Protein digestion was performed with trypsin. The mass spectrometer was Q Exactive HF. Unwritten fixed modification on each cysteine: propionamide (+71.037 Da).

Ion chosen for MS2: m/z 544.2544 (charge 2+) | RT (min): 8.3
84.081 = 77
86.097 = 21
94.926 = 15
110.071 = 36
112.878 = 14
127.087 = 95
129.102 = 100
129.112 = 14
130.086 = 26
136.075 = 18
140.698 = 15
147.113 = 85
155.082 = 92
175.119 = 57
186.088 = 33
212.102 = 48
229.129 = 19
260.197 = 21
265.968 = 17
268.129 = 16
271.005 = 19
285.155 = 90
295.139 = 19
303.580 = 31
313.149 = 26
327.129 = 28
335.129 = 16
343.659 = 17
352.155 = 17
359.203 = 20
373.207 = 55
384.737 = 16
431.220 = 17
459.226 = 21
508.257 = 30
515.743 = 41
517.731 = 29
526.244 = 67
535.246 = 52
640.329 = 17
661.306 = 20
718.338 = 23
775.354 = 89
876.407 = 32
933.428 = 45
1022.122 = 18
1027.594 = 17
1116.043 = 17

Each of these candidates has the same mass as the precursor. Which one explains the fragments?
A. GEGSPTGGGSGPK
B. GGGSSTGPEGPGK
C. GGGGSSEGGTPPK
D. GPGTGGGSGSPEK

D
Compare the matched b and y ions: 2 for A, 2 for B, 2 for C and 11 for D.

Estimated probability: 0.99
Explained peaks:
ion	m/z
y1-H2O	129.10
a2	127.09
b2	155.08
a4	285.16
y9	775.35
y1	147.11
imm K-NH3	84.08
y3	373.21
parent-H2O++	535.25
b3	212.10
y11	933.43
y12++	515.74
y10	876.41
y1-NH3	130.09
b4	313.15
y8	718.34
y7	661.31
b4-H2O	295.14
b5-H2O	352.16